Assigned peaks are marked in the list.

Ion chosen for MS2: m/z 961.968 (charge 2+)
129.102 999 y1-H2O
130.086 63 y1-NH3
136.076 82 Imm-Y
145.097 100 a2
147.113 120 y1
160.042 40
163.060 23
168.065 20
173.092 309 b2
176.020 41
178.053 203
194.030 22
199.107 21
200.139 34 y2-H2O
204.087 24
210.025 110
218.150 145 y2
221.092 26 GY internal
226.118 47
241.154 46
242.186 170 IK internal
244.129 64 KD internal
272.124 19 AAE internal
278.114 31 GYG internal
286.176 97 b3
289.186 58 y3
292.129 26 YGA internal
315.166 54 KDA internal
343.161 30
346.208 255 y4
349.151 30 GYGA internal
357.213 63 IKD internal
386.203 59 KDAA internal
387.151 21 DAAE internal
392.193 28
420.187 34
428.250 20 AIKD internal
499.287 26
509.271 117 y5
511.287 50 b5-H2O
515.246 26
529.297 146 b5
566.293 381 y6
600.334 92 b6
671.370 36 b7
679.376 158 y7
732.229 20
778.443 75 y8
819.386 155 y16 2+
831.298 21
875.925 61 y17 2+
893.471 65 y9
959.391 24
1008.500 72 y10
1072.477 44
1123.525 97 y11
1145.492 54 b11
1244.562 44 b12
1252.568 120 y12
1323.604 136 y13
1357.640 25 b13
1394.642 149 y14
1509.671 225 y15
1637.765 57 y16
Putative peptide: TAIKDAAEDDDVIGYGAAK
Reliability: 99%
Mods: none | Elemental formula: C82H131N21O32 | Monoisotopic mass: 1921.9269 Da | Intensity explained: 86% | Species: Macrostomum lignano | Measured neutral mass: 1921.921 Da

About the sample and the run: Material from Macrostomum lignano was analysed. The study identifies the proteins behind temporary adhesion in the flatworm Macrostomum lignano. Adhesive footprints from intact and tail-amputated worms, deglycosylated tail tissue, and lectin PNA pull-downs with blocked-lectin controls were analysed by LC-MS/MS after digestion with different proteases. Sample conditions: strain: DV1; material: adhesive footprints. Protease used: trypsin. Which instrument and fragmentation? Q Exactive and HCD.